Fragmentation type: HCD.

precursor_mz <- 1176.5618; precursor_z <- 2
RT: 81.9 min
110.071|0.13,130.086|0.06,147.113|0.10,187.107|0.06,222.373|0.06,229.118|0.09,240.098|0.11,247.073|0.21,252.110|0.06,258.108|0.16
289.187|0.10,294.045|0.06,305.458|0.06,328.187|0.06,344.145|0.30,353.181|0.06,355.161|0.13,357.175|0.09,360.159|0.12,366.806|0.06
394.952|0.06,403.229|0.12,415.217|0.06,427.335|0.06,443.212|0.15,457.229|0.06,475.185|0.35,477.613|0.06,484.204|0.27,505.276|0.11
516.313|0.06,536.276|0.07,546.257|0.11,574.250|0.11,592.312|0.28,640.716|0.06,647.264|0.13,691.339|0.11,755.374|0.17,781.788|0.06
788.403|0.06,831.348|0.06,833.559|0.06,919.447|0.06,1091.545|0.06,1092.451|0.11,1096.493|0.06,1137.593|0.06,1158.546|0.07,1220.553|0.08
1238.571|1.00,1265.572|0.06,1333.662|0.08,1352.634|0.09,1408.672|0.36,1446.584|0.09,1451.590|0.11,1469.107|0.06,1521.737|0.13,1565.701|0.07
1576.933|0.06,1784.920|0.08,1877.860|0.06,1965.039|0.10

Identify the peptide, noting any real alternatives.
MDLDVEQLGIPEQEYSC[+57.0215]VVK (confidence 99%)

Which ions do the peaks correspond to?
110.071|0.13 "?",130.086|0.06 "y1-17",147.113|0.10 "y1",187.107|0.06 "?",222.373|0.06 "?",229.118|0.09 "internal DL",240.098|0.11 "internal EQ-18",247.073|0.21 "b2",252.110|0.06 "?",258.108|0.16 "internal EQ"
289.187|0.10 "?",294.045|0.06 "?",305.458|0.06 "?",328.187|0.06 "internal LDV",344.145|0.30 "internal DLD",353.181|0.06 "?",355.161|0.13 "internal PEQ",357.175|0.09 "internal VEQ",360.159|0.12 "b3",366.806|0.06 "?"
394.952|0.06 "?",403.229|0.12 "?",415.217|0.06 "?",427.335|0.06 "?",443.212|0.15 "internal DLDV",457.229|0.06 "internal LDVE",475.185|0.35 "b4",477.613|0.06 "?",484.204|0.27 "internal PEQE",505.276|0.11 "y4"
516.313|0.06 "?",536.276|0.07 "?",546.257|0.11 "a5",574.250|0.11 "b5",592.312|0.28 "y5",640.716|0.06 "?",647.264|0.13 "internal PEQEY",691.339|0.11 "?",755.374|0.17 "y6",781.788|0.06 "?"
788.403|0.06 "?",831.348|0.06 "b7",833.559|0.06 "?",919.447|0.06 "?",1091.545|0.06 "?",1092.451|0.11 "?",1096.493|0.06 "?",1137.593|0.06 "?",1158.546|0.07 "?",1220.553|0.08 "y10-18"
1238.571|1.00 "y10",1265.572|0.06 "?",1333.662|0.08 "y11-18",1352.634|0.09 "?",1408.672|0.36 "y12",1446.584|0.09 "?",1451.590|0.11 "?",1469.107|0.06 "?",1521.737|0.13 "y13",1565.701|0.07 "?"
1576.933|0.06 "?",1784.920|0.08 "?",1877.860|0.06 "?",1965.039|0.10 "?"

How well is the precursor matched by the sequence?
Error in ppm: +2.8 (calculated m/z 1176.5585).

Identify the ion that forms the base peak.
The signal at m/z 1238.571 is annotated y10: the last 10 residues (PEQEYSCVVK), charge 1+.

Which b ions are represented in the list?
b2, b3, b4, b5 and b7.

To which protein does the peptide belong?
Proliferating cell nuclear antigen (PCNA, P12004), residues 119 to 138.